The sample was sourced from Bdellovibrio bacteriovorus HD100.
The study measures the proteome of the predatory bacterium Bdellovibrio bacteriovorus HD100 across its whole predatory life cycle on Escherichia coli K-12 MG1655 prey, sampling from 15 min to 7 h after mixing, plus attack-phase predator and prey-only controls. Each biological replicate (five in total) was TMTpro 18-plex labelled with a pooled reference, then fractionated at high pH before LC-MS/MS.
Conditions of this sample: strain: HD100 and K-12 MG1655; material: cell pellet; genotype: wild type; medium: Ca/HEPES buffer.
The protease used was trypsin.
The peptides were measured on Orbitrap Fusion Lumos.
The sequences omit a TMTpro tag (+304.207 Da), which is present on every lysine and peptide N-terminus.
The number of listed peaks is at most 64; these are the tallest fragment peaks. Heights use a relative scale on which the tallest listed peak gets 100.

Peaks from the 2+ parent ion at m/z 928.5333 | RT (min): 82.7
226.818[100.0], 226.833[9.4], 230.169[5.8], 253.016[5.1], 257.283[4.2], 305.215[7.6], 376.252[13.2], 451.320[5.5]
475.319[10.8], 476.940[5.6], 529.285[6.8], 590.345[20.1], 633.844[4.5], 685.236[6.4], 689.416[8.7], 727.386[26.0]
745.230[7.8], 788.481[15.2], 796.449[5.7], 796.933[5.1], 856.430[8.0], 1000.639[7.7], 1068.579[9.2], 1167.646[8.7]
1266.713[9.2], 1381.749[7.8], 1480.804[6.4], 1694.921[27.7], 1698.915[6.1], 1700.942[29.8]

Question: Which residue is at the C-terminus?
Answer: R (arginine).

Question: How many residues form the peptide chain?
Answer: It has 14 residues.

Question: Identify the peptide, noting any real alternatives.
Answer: AVDVVVLEPTPAWR
Reliability: high
Alternatives: none

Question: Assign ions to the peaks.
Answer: [(727.39, "y6"), (590.35, "b3"), (788.48, "b5"), (376.25, "b1"), (475.32, "b2"), (1068.58, "y9"), (1266.71, "y11"), (689.42, "b4"), (1167.65, "y10"), (856.43, "y7"), (1381.75, "y12"), (1000.64, "b7"), (305.22, "cleaved tag"), (529.29, "y4"), (1480.80, "y13")]

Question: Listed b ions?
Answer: b1, b2, b3, b4, b5 and b7.